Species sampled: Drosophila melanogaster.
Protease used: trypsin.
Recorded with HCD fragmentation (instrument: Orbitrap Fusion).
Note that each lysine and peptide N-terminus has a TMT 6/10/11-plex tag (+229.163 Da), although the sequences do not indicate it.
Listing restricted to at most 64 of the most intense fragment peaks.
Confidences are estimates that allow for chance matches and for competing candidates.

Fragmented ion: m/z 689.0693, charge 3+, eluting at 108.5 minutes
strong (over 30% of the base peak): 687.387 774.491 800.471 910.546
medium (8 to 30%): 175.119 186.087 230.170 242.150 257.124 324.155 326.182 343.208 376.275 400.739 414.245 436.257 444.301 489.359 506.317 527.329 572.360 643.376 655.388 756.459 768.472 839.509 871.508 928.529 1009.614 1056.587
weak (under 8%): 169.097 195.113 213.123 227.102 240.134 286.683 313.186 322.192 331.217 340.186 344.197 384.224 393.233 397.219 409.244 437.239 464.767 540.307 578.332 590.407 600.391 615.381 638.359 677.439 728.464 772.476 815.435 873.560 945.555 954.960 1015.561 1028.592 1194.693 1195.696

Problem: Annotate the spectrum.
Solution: internal AP = 169.097 | y1 = 175.119 | internal GQ = 186.087 | tag ion = 230.170 | internal APA = 240.134 | internal IQ = 242.150 | internal AGQ = 257.124 | internal AIQ = 313.186 | y3-NH3 = 326.182 | b1 = 331.217 | y3 = 343.208 | internal AAIQ = 384.224 | y4-NH3 = 397.219 | y4 = 414.245 | b2 = 444.301 | y5 = 527.329 | b3 = 572.360 | y6-NH3 = 638.359 | y6 = 655.388 | b4 = 687.387 | y7 = 768.472 | a5 = 772.476 | b5 = 800.471 | y8 = 839.509 | b6 = 871.508 | y9 = 910.546 | b7 = 928.529 | y10 = 1009.614 | a8 = 1028.592 | b8 = 1056.587 | y12 = 1194.693 | y12 isotope = 1195.696

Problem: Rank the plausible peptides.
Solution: TIQDLAGQVAAIQIAPAR (0.99)

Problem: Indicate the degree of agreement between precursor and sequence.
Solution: Compared with the calculated m/z (689.0704), the error amounts to -1.6 ppm.

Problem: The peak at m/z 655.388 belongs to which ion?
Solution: The m/z 655.388 peak is y6, meaning the last 6 residues (QIAPAR), charge 1+.

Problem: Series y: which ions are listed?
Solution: y1, y3, y4, y5, y6, y7, y8, y9, y10 and y12.

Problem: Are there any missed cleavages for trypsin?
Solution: No, none.